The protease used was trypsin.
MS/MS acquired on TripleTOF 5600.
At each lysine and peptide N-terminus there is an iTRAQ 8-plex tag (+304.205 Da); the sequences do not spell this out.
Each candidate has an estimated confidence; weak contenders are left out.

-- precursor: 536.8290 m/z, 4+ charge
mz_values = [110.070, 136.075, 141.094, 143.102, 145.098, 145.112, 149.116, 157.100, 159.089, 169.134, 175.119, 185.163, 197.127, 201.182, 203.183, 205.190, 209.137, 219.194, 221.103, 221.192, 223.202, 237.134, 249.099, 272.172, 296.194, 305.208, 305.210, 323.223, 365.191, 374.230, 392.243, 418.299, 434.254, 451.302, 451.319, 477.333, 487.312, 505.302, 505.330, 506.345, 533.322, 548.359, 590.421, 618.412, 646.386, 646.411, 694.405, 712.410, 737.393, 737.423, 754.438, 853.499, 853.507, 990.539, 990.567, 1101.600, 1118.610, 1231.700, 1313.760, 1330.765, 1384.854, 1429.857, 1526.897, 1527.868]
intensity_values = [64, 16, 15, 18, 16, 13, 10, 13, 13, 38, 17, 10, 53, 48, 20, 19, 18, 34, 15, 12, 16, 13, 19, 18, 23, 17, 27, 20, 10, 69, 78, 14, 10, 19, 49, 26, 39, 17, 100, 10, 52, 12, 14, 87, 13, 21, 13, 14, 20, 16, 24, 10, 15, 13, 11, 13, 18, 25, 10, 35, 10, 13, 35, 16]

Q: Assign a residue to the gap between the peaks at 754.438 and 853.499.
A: Measured gap 99.061 versus residue mass 99.068: a match to valine (V).

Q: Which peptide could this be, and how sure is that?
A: SLLPVVIQHVTGPARPR
ID confidence: 99%
Close rivals: none

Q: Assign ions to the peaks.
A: 110.070 [imm. H], 169.134 [int. PV-CO], 175.119 [y(1)], 197.127 [int. PV], 237.134 [int. HV], 272.172 [y(2)], 365.191 [int. QHV], 392.243 [b(1)], 477.333 [a(2)], 487.312 [b(2)-H2O], 505.330 [b(2)], 590.421 [a(3)], 618.412 [b(3)], 646.411 [b(9)^2+], 737.393 [y(7)-NH3], 754.438 [y(7)], 853.499 [y(8)], 990.567 [y(9)], 1101.600 [y(10)-NH3], 1118.610 [y(10)], 1231.700 [y(11)], 1313.760 [y(12)-NH3], 1330.765 [y(12)], 1429.857 [y(13)], 1526.897 [y(14)]

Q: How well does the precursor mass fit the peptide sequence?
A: m/z (calc) = 536.8297; error = -1.3 ppm.